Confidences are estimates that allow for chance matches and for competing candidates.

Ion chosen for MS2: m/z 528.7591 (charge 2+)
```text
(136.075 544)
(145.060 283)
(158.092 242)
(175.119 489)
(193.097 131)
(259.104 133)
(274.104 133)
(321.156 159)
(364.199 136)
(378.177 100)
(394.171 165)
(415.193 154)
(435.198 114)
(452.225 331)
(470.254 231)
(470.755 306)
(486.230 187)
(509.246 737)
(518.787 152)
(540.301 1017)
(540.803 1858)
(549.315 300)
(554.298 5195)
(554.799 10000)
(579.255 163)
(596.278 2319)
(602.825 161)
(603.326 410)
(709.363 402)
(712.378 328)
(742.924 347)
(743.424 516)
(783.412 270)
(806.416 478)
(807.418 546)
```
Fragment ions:
y1 +R	175.119
y5	549.315
y6 +Y	712.378
y7 +A	783.412
b2 +SG	145.060
b3 +E	274.104
y1-NH3	158.092
imm(Y)	136.075
Peptide candidates:
1. SGEAYGFVAR (85%)
Modified residues: none; Molecular formula: C47H69N13O15; Calculated monoisotopic mass: 1055.5036 Da; Intensity explained: 9%; Cleavages seen: 5 of 9; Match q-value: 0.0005; Protein match: von Willebrand factor (VWF, P04275); Protein's organism: Homo sapiens; Precursor neutral mass: 1055.504 Da; Cleavage: one end was not made by the enzyme; Order not fixed by the main ion series: S1-G2, G6-A9

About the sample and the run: Species of origin: Homo sapiens. Conditions of this sample: material: L-PRF conditioned medium; extract: conditioned medium, 3 kDa ultrafiltration. Protease: trypsin. Mass spectrometer: LTQ Orbitrap Elite. Fragmentation method: HCD.